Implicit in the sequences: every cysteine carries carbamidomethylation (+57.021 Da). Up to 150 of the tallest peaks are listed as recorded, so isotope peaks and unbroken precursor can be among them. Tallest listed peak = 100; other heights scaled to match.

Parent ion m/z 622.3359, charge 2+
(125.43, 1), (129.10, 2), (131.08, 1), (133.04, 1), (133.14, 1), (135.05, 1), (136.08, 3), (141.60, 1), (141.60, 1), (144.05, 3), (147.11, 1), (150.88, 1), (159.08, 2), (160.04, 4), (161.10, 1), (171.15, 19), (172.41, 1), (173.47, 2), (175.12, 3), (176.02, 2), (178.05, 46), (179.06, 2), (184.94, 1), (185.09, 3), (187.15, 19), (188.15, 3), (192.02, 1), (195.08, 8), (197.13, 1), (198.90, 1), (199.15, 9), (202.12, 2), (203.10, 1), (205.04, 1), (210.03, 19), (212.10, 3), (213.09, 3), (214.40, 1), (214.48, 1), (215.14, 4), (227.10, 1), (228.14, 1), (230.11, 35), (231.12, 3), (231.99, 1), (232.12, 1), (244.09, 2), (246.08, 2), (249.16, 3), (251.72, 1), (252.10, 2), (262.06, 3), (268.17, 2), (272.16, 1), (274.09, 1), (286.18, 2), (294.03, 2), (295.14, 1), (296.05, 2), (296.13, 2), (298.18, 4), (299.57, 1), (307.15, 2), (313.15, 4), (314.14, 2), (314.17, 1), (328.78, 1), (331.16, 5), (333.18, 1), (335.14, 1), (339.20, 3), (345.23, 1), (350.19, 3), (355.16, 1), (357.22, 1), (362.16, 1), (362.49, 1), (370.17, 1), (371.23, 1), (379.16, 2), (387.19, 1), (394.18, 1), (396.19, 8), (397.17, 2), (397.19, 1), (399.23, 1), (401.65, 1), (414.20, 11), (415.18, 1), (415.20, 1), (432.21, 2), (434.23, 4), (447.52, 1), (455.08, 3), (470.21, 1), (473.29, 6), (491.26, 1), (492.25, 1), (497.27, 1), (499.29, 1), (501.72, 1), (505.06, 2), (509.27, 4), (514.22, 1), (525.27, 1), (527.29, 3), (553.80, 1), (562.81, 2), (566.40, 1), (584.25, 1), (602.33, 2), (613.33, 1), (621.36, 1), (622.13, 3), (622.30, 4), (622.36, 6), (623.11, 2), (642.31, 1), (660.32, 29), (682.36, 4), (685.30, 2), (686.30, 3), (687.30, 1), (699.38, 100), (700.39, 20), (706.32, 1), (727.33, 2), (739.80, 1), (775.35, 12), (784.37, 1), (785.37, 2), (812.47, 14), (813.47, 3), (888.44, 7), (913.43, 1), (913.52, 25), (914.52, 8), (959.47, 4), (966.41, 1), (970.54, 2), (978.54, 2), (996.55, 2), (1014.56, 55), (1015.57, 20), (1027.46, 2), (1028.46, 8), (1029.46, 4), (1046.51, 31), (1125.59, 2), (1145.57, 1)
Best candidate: TQTTIPEQGIR - firm
Formula: C52H90N16O19
Theoretical neutral mass: 1242.6568 Da
Precursor error: +0.3 ppm
From protein: Putative NAD(P) oxidoreductase, FAD-containing subunit (KsCSTR_29670, Q1Q5P1)
Species: Kuenenia stuttgartiensis
Precursor neutral mass: 1242.657 Da
Order not shown by the fragments: T1-Q2, G9-I10
Fragment matches: 175.12 (y1), 185.09 (internal TT-H2O), 187.15 (internal TI-CO), 188.15 (internal TI-CO iso1), 197.13 (internal TI-H2O), 202.12 (a2), 203.10 (internal TT), 212.10 (b2-H2O), 213.09 (b2-NH3), 215.14 (internal TI), 227.10 (internal PE), 230.11 (b2), 231.12 (b2 iso1), 232.12 (b2 iso2), 313.15 (b3-H2O), 314.14 (b3-NH3), 331.16 (b3), 345.23 (y3), 350.19 (y6++), 355.16 (internal PEQ), 414.20 (b4-H2O), 415.18 (b4-NH3), 415.20 (b4-H2O iso1), 432.21 (b4), 473.29 (y4), 525.27 (internal PEQGI), 527.29 (b5-H2O), 562.81 (y10-H2O++), 602.33 (y5), 613.33 (precursor-H2O++), 682.36 (y6-NH3), 699.38 (y6), 700.39 (y6 iso1), 812.47 (y7), 813.47 (y7 iso1), 913.52 (y8), 914.52 (y8 iso1), 996.55 (y9-H2O), 1014.56 (y9), 1015.57 (y9 iso1), 1125.59 (y10-NH3)

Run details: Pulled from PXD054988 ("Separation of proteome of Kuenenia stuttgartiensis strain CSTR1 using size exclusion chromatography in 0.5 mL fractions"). Species sampled: Candidatus Kuenenia stuttgartensis. Recorded for this sample: run type: fraction series; strain: CSTR1; material: cell extract; extract: size exclusion fraction F17 (0.5 mL); fraction: F17. Enzyme: trypsin. How were the spectra acquired? On Orbitrap Fusion, using HCD.